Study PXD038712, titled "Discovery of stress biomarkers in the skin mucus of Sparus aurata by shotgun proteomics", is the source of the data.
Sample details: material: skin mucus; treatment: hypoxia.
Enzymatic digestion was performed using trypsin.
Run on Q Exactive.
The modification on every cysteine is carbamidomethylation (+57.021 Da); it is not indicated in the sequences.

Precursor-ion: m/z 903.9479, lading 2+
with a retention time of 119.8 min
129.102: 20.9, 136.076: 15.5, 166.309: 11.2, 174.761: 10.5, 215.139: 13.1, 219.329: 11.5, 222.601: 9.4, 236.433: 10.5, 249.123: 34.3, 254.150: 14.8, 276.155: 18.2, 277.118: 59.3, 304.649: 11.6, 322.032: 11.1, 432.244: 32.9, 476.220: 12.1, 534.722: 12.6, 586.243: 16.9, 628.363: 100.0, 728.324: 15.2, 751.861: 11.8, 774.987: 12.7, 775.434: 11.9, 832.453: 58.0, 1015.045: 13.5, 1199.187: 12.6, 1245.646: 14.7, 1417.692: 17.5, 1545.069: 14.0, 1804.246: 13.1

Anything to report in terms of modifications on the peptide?
No reportable modification.

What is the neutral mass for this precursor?
1805.881 Da, found by subtracting 1.00728 from the m/z and multiplying the difference by 2.

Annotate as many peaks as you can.
129.102 y1-H2O, 249.123 a2, 254.150 int(PVG), 276.155 y2, 277.118 b2, 432.244 y4, 628.363 y6, 775.434 y7, 832.453 y8, 1245.646 y12, 1417.692 y14

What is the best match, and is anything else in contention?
{"FEIGDGENLGFPVGVEK": 0.99}